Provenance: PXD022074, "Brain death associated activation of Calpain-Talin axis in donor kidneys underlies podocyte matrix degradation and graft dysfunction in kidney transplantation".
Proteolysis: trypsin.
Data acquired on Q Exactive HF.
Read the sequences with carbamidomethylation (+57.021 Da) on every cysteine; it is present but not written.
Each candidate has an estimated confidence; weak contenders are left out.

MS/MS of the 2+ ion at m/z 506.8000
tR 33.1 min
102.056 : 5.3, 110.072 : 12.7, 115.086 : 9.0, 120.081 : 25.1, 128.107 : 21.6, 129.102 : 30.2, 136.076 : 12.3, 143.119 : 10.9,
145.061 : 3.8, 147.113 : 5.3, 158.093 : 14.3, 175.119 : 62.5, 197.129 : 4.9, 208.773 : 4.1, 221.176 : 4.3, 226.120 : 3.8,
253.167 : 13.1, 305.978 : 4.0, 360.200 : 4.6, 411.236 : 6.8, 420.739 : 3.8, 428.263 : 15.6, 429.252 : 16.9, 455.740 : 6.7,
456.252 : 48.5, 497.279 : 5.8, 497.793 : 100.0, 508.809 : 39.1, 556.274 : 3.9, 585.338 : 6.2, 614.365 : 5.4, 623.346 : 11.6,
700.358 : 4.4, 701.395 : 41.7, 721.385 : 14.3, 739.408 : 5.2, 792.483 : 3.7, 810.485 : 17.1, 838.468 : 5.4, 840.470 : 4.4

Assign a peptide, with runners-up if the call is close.
* [Acetyl]-LRSSVPGVR - 0.85

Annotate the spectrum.
a1 = 128.107 | y1-NH3 = 158.093 | y1 = 175.119 | internal VP = 197.129 | y4-NH3 = 411.236 | y8-NH3++ = 420.739 | y4 = 428.263 | y8++ = 429.252 | parent-H2O++ = 497.793 | b5 = 585.338 | y6 = 614.365 | y7 = 701.395 | b7 = 739.408 | y8-NH3 = 840.470

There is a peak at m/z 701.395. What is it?
m/z 701.395 corresponds to y7, i.e. the last 7 residues (SSVPGVR), charge 1+.

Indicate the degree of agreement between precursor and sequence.
By calculation the m/z is 506.7985, which means an error of +2.9 ppm.

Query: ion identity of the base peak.
mz=497.793; ion=parent-H2O++; description=the whole peptide after loss of water